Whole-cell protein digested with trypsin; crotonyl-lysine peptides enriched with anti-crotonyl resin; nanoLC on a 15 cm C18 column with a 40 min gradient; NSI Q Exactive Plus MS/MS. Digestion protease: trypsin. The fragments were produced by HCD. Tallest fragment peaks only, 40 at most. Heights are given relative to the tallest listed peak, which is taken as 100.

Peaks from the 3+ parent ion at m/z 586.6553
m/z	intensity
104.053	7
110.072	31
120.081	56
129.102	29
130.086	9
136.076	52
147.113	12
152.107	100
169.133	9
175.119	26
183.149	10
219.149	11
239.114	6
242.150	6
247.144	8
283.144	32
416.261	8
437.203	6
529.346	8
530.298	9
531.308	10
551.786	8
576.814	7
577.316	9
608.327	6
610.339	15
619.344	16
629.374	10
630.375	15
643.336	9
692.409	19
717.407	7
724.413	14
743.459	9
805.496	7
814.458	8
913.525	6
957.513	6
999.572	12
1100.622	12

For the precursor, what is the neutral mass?
1756.944 Da, where the mass equals 3 times (m/z − 1.00728).

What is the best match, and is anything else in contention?
FYPLHTGHIYLIQR, 0.99

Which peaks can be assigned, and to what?
imm. H (110.072) | imm. F (120.081) | imm. Y (136.076) | y1 (175.119) | int HT (239.114) | int IQ (242.150) | a2 (283.144) | y3 (416.261) | y4 (529.346) | y10-H2O++ (610.339) | y10++ (619.344) | y5 (692.409) | y12++ (724.413) | y6 (805.496) | y8 (999.572) | y9 (1100.622)